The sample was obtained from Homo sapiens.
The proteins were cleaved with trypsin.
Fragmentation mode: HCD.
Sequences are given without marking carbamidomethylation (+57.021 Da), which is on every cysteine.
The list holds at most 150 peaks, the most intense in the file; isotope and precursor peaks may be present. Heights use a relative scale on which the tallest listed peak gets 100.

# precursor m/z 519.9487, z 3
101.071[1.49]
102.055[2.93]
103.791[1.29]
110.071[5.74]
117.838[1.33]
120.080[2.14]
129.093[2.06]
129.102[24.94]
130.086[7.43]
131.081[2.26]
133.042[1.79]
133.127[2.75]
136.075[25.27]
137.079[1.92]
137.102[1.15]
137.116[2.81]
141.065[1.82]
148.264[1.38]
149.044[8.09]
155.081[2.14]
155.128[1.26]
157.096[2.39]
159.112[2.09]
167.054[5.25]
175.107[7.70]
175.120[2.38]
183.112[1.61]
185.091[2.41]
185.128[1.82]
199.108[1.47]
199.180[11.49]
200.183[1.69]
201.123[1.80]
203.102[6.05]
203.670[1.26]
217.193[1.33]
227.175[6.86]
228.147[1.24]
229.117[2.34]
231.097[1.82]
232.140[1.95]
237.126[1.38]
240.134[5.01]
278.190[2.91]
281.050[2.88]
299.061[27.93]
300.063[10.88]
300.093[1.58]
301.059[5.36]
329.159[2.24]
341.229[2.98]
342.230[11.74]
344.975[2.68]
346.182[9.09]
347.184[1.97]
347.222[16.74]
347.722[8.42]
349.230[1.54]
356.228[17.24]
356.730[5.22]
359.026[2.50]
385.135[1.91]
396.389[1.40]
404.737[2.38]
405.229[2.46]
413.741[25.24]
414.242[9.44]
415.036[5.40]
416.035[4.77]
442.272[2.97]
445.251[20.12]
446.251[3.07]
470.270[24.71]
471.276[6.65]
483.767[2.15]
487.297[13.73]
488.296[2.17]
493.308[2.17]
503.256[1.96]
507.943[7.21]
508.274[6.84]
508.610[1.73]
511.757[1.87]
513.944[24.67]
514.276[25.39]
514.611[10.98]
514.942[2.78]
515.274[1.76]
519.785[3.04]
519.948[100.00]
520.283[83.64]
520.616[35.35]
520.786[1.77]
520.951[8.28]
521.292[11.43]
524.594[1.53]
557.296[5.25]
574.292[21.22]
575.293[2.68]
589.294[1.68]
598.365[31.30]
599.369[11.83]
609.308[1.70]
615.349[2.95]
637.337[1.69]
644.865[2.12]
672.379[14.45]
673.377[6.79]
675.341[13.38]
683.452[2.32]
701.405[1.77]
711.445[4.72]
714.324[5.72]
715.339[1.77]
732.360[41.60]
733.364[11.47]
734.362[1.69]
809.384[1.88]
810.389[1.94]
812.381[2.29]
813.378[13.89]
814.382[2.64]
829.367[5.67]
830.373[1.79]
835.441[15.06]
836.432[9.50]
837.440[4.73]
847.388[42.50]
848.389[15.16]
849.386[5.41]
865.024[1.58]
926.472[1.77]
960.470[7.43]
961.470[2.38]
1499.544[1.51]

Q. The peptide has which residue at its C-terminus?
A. It is arginine (R).

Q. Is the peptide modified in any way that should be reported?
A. No, there is none to report.

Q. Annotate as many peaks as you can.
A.
102.06: immonium E
175.12: y1
185.13: internal-AL
201.12: internal-LD-CO
203.10: internal-TE-CO
228.15: b2
229.12: internal-LD
231.10: internal-TE
232.14: y2
329.16: y3-NH3
341.23: b3
346.18: y3
347.18: y3 isotope
347.22: b6-H2O^2+
347.72: b6-H2O^2+ isotope
356.23: b6^2+
356.73: b6^2+ isotope
404.74: b7-H2O^2+
405.23: b7-NH3^2+
413.74: b7^2+
414.24: b7^2+ isotope
442.27: a4
445.25: y4
446.25: y4 isotope
470.27: b4
471.28: b4 isotope
483.77: b9-H2O^2+
513.94: prec-H2O^3+
514.28: prec-NH3^3+
514.61: prec-NH3^3+ isotope
514.94: prec-NH3^3+ 2nd isotope
515.27: prec-NH3^3+ 3rd isotope
519.95: prec^3+
520.28: prec^3+ isotope
520.62: prec^3+ 2nd isotope
520.95: prec^3+ 3rd isotope
557.30: b10^2+
574.29: y5
575.29: y5 isotope
598.37: b5
599.37: b5 isotope
609.31: y11^2+
675.34: y6
683.45: a6
711.45: b6
715.34: y7-NH3
732.36: y7
733.36: y7 isotope
734.36: y7 2nd isotope
847.39: y8
848.39: y8 isotope
849.39: y8 2nd isotope
960.47: y9
961.47: y9 isotope

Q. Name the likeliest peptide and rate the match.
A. RALEKLDGTEVNGR
Assignment confidence: almost certain
Also possible: -

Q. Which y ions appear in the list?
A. y1, y2, y3, y4, y5, y6, y7, y8, y9 and y11.

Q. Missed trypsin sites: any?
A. The count is 2, after R1 and K5.